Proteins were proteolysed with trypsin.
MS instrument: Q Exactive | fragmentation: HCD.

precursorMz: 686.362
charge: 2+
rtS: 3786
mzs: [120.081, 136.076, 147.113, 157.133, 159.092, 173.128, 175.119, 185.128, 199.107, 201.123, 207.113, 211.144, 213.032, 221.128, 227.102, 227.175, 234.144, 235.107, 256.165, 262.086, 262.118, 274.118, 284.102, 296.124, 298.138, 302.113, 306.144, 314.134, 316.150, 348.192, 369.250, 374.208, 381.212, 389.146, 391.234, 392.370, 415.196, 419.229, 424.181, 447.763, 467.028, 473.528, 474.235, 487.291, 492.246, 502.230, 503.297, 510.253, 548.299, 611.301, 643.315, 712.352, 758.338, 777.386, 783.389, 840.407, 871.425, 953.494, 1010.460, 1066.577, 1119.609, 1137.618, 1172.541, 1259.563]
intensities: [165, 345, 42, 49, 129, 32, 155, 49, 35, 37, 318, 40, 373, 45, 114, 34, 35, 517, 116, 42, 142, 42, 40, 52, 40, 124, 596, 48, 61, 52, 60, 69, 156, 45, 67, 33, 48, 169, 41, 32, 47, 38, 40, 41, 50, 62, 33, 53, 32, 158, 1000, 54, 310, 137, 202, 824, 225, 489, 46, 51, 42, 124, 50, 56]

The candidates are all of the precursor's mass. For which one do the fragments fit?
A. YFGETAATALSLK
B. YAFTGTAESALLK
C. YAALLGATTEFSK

Final answer: C, YAALLGATTEFSK.

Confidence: high
Labelled peaks:
- Imm-F, 120.081
- Imm-Y, 136.076
- y1, 147.113
- internal AL-CO, 157.133
- internal AL, 185.128
- a2, 207.113
- internal LL, 227.175
- y2, 234.144
- b2, 235.107
- internal AAL, 256.165
- b3, 306.144
- internal AALL, 369.250
- y3, 381.212
- a4, 391.234
- b4, 419.229
- y4-H2O, 492.246
- y4, 510.253
- y5, 611.301
- y6, 712.352
- y7, 783.389
- y8, 840.407
- y9, 953.494
- y10, 1066.577
- y11-H2O, 1119.609
- y11, 1137.618